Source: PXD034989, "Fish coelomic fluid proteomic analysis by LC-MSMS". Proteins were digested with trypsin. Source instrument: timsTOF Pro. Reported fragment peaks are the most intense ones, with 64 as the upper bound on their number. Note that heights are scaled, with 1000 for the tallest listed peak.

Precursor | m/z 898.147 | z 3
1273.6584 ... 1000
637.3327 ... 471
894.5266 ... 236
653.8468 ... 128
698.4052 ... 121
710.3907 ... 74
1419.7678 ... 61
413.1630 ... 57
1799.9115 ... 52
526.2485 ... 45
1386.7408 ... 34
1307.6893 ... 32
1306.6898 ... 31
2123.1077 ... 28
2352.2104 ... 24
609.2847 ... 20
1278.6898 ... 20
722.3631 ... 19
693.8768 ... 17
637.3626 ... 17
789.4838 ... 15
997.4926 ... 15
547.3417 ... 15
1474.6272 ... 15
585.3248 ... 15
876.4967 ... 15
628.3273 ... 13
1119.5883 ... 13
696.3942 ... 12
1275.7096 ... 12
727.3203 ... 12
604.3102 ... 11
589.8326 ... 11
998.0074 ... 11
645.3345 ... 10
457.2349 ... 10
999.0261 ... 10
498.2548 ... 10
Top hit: KIDIDIPVPADEIPGGADSEISLSLK (strong)
Monoisotopic mass: 2691.4218 Da
Intensity explained: 92%
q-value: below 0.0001
Source protein: Complement C4 (c4, A0A6P6LD37)
Position in protein: 946-971
Neutral mass: 2691.419 Da
Assigned peaks: 1273.6584 y(13) | 637.3327 y(13)^2+ | 894.5266 b(8) | 653.8468 b(12)^2+ | 698.4052 b(6) | 710.3907 b(13)^2+ | 1419.7678 b(13) | 413.1630 internal-PADE | 1799.9115 b(18)-NH3 | 526.2485 internal-PADEI | 1386.7408 y(14) | 1307.6893 b(12) 13C | 1306.6898 b(12) | 609.2847 internal-PVPADE | 1278.6898 a(12) | 693.8768 y(14)^2+ | 547.3417 y(5) | 585.3248 b(5) | 876.4967 y(8) | 628.3273 y(13)-H2O^2+ | 1119.5883 y(11) | 998.0074 y(20)^2+ | 645.3345 b(12)-NH3^2+